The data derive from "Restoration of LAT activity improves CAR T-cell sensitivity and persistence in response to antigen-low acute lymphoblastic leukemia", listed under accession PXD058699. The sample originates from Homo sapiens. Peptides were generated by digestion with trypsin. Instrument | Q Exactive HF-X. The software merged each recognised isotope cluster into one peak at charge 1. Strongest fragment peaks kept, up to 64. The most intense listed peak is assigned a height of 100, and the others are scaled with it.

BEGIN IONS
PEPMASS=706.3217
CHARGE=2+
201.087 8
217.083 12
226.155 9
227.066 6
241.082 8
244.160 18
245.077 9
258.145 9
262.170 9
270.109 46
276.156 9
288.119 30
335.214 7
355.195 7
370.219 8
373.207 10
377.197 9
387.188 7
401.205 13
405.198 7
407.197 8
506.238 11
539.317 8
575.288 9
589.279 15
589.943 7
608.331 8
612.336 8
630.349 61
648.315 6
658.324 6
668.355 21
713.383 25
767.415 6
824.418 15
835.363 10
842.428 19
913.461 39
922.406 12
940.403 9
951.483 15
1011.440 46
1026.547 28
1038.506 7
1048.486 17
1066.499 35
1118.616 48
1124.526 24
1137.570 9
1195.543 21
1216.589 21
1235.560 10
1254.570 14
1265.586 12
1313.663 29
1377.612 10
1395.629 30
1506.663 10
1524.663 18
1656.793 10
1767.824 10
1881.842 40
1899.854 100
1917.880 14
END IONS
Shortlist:
  ASELAET(ph)PKEEK: 0.99
Mods: phosphorylation on T7
Calculated monoisotopic mass: 1410.6280 Da
Error: +0.6 ppm
Explained intensity: 37%
Backbone bonds with an ion: 6 of 11
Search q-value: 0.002
Source protein: Speckle targeted PIP5K1A-regulated poly(A) polymerase (TUT1, Q9H6E5)
Location: 323-334
Precursor neutral mass: 1410.629 Da
Order not fixed by the main ion series: A1-E3, E6-T7, P8-K9, E11-K12
Marked peaks: 276.156 -> y2+; 405.198 -> y3+; 630.349 -> y5+; 940.403 -> y7+; 1011.440 -> y8+; 1124.526 -> y9+; 288.119 -> b3+; 401.205 -> b4+; 258.145 -> y2-H2O+; 387.188 -> y3-H2O+; 612.336 -> y5-H2O+; 713.383 -> y6-H3PO4+; 842.428 -> y7-H3PO4+; 913.461 -> y8-H3PO4+; 1026.547 -> y9-H3PO4+; 1235.560 -> y10-H2O+; 270.109 -> b3-H2O+; 1038.506 -> b10-H3PO4+; 373.207 -> a4+; 355.195 -> int PKE